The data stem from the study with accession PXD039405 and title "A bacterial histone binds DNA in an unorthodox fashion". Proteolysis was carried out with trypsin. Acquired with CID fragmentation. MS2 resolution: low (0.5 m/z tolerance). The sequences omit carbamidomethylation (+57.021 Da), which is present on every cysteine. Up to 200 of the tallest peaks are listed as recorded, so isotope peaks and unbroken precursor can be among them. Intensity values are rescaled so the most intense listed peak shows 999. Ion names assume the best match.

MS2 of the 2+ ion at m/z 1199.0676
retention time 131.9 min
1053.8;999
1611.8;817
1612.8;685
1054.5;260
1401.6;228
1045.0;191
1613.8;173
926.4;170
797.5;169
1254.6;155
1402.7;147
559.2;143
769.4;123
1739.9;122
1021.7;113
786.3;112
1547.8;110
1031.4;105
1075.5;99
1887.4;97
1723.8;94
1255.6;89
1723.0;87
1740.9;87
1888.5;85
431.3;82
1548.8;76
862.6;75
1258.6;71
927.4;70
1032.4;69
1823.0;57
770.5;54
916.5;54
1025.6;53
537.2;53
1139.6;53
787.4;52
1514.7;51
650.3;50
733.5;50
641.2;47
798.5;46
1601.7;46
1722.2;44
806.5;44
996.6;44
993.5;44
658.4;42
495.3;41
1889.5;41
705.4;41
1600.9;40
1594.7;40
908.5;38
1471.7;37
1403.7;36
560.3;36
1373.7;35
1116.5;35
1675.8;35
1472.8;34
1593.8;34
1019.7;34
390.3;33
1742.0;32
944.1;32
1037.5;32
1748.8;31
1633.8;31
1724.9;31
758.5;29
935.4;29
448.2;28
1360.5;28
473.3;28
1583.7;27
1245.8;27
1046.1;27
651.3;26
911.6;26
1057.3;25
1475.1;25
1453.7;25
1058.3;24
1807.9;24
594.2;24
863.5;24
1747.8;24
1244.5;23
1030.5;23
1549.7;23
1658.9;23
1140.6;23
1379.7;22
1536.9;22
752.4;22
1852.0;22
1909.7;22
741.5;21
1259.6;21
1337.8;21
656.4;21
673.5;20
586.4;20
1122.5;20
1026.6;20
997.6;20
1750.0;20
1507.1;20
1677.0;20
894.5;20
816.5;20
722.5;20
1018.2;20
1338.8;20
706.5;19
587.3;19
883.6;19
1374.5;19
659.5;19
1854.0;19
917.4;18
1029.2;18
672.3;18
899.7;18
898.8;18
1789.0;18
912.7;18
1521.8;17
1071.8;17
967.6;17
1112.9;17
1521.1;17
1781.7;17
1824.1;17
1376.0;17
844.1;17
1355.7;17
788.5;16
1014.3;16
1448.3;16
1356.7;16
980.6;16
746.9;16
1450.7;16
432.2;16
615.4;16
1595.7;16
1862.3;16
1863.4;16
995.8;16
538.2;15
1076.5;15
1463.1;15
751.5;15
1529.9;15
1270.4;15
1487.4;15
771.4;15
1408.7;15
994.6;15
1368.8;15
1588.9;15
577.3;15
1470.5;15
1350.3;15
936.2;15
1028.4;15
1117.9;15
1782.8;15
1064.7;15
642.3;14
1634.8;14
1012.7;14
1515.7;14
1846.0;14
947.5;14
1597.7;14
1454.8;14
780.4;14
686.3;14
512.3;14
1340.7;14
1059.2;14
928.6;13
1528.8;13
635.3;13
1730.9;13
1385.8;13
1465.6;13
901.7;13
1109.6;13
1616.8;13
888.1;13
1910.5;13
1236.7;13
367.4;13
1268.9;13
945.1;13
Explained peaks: 390.3 y4, 537.2 y5, 650.3 y6, 926.4 y8, 1025.6 y9, 1139.6 y10, 1254.6 y11, 1401.6 y12, 1514.7 y13, 1611.8 y14, 1739.9 y15, 658.4 b5, 786.3 b6, 996.6 b8, 1258.6 b10, 1471.7 b12, 1600.9 b13, 1747.8 b14, 1122.5 y10-NH3, 1593.8 y14-H2O, 641.2 b5-NH3, 769.4 b6-NH3, 1453.7 b12-H2O, 1583.7 b13-NH3, 797.5 y7 or y14-H2O(2+), 538.2 y5 iso1, 642.3 b5-NH3 iso1, 651.3 y6 iso1, 659.5 b5 iso1, 770.5 b6-NH3 iso1, 787.4 b6 iso1, 927.4 y8 iso1, 997.6 b8 iso1, 1026.6 y9 iso1, 1140.6 y10 iso1, 1255.6 y11 iso1, 1259.6 b10 iso1, 1402.7 y12 iso1, 1454.8 b12-H2O iso1, 1472.8 b12 iso1, 1515.7 y13 iso1, 1601.7 b13 iso1, 1612.8 y14 iso1, 1740.9 y15 iso1, 1748.8 b14 iso1
Peptide: LNPWM(+15.99)QPIFDNVEFLM(+15.99)GADK
P(correct): 99%
Modified residues: oxidation on M5 and oxidation on M16
Chemical formula: C109H161N25O32S2
Calculated mass: 2396.1181 Da
Precursor error: +1.1 ppm
Matched intensity: 41%
Cleavages seen: 12 of 19
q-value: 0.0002
Neutral mass: 2396.121 Da